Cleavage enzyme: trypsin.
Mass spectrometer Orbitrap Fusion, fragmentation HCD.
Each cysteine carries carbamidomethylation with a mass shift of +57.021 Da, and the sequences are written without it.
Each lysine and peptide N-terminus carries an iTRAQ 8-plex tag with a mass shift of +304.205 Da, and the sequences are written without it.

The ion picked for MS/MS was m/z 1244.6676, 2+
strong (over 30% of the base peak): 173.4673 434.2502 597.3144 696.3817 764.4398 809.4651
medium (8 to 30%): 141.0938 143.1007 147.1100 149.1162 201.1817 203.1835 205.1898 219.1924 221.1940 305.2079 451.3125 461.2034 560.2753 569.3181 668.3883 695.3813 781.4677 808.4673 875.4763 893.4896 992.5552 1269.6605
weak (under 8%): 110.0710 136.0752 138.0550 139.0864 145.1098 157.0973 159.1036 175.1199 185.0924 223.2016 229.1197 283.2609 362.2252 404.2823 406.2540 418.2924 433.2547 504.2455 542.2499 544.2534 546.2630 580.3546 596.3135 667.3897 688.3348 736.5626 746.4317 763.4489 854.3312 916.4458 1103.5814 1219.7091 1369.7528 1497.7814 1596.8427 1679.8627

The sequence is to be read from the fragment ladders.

The neutral mass is 2487.321 Da for the 2+ precursor at m/z 1244.6676.

y series read C-terminus first; origin at water plus a proton (19.018):
y1 451.3125: +432.2947 = K(+304.21)
y2 580.3546: +129.0421 = E
y3 667.3897: +87.0351 = S
y4 764.4398: +97.0501 = P
y5 893.4896: +129.0498 = E
y6 992.5552: +99.0656 = V
y? 1679.8627: +687.3075 = an open gap
What remains between the final y ion and the whole peptide (MH+)? 808.47 = an open gap

The b ladder begins at 1.007 (a proton) and is read from the N-terminus:
b1 434.2502: +433.2429 = E with the terminal +304.21
b2 597.3144: +163.0642 = Y
b3 696.3817: +99.0673 = V
b4 809.4651: +113.0834 = L/I
b? 1269.6605: +460.1954 = an open gap

Across the two ladders, b 1269.6605 to the complement of y 992.5552: 227.12 = a mass that would fit A + R, or L/I + N, or Q + V

These steps get as far as EYVL{460.1954}{227.12}VEPSEK, leaving the gaps open. Each L may be isoleucine.

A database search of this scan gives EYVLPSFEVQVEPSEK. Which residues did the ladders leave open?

460.1954: PSFE, 460.196 by calculation
227.12: VQ, 227.127 by calculation
Total: 2487.336 Da calculated, 2487.321 Da from the precursor.

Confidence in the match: high, 99%
Fragment annotation: imm Y = 136.0752, int(PS-28) = 157.0973, int(PS) = 185.0924, tag ion = 305.2079, a1 = 406.2540, b1 = 434.2502, y1 = 451.3125, int(PSFE) = 461.2034, int(FEVQ) = 504.2455, a2 = 569.3181, y2 = 580.3546, b2 = 597.3144, y3 = 667.3897, a3 = 668.3883, b3 = 696.3817, y4-18 = 746.4317, y4 = 764.4398, a4 = 781.4677, b4 = 809.4651, y5-18 = 875.4763, y5 = 893.4896, y6 = 992.5552, y7-17 = 1103.5814, b8 = 1269.6605, y12 = 1679.8627